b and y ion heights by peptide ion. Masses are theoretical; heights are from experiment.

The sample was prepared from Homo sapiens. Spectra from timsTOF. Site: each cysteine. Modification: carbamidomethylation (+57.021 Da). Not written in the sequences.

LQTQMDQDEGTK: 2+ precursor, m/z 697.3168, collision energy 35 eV
242.150 = 100.0 b2
305.182 = 8.9 y3
343.198 = 36.7 b3
434.225 = 29.1 y4
549.251 = 29.1 y5
677.310 = 75.3 y6
792.337 = 39.9 y7
923.378 = 22.2 y8
1051.436 = 52.5 y9
1152.484 = 51.3 y10

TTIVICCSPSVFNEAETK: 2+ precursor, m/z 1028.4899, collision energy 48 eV
316.187 = 68.9 b3
415.255 = 88.5 b4
448.240 = 91.9 y4
528.339 = 100.0 b5
688.370 = 39.1 b6
691.326 = 56.3 y6
838.394 = 31.0 y7
848.400 = 43.7 b7
937.463 = 51.7 y8
1024.495 = 49.4 y9
1121.547 = 11.5 y10
1208.579 = 49.4 y11
1368.610 = 50.6 y12
1641.725 = 37.9 y14

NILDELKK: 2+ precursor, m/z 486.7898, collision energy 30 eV
228.134 = 12.9 b2
275.208 = 40.1 y2
517.334 = 19.4 y4
585.288 = 24.7 b5
632.361 = 19.1 y5
745.445 = 100.0 y6
858.529 = 22.0 y7

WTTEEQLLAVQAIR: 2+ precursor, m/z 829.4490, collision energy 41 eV
288.134 = 28.2 b2
288.203 = 50.9 y2
359.240 = 31.8 y3
389.182 = 35.9 b3
487.299 = 42.3 y4
518.225 = 15.9 b4
586.367 = 26.8 y5
647.267 = 17.7 b5
657.404 = 100.0 y6
770.488 = 51.4 y7
775.326 = 23.6 b6
883.572 = 39.6 y8
888.410 = 29.1 b7
1001.494 = 19.5 b8
1011.631 = 17.7 y9
1072.531 = 25.9 b9
1140.674 = 37.7 y10
1299.658 = 26.4 b11
1370.764 = 25.5 y12

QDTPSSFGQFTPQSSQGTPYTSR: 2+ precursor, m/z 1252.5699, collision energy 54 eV
623.315 = 100.0 y5
763.326 = 30.0 b7
781.384 = 68.8 y7
909.442 = 30.0 y8
1095.474 = 65.0 b10
1196.522 = 26.2 b11
1293.575 = 11.2 b12
1308.618 = 52.5 y12
1508.665 = 45.0 b14

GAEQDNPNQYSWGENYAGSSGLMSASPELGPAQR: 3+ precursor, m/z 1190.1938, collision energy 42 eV
258.108 = 75.8 b3
303.178 = 57.1 y2
386.167 = 74.7 b4
471.267 = 67.0 y4
528.289 = 75.8 y5
556.788 = 82.4 y11 2+
615.237 = 92.3 b6
622.309 = 62.6 y12 2+
641.373 = 43.9 y6
707.361 = 100.0 y14 2+
794.393 = 69.2 y16 2+
826.333 = 27.5 b8
858.423 = 86.8 y18 2+
867.468 = 71.4 y8
939.954 = 71.4 y19 2+
954.391 = 52.7 b9
954.500 = 75.8 y9
1025.537 = 58.3 y10
1090.008 = 87.9 y22 2+
1112.569 = 47.2 y11
1117.454 = 50.5 b10
1183.047 = 83.5 y23 2+
1204.487 = 23.1 b11
1243.610 = 47.2 y12

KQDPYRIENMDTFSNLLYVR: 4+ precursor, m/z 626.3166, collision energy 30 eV
274.187 = 25.6 y2
437.251 = 100.0 y3
550.335 = 65.2 y4
572.791 = 82.3 b9 2+
663.419 = 23.8 y5
695.825 = 51.2 b11 2+
746.348 = 49.4 b12 2+
777.462 = 93.9 y6
819.883 = 67.1 b13 2+
863.399 = 28.7 b14 2+
864.494 = 25.6 y7
920.420 = 41.5 b15 2+
976.962 = 41.5 b16 2+

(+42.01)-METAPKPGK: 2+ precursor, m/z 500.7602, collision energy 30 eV
301.187 = 55.6 y3
404.149 = 68.5 b3
429.282 = 36.9 y4
526.335 = 100.0 y5
597.372 = 45.5 y6
698.420 = 63.6 y7
827.462 = 53.5 y8